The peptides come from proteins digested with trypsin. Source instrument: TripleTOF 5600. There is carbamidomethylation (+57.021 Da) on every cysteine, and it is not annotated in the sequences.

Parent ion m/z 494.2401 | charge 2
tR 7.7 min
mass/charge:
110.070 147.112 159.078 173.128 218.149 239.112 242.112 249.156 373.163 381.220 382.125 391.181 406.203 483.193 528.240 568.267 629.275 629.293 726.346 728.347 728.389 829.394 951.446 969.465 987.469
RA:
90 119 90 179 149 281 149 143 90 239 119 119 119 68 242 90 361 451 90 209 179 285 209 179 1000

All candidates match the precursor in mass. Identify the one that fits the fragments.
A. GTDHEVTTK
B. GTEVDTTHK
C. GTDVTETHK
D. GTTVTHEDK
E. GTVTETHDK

Option: D; peptide: GTTVTHEDK.

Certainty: high
Labelled peaks:
imm. H: 110.070
y1+: 147.112
b2+: 159.078
b3-H2O+: 242.112
y3-H2O+: 373.163
y3+: 391.181
y7-H2O++: 406.203
y4+: 528.240
y5+: 629.293
b7+: 726.346
y6+: 728.347
y7+: 829.394
precursor+: 987.469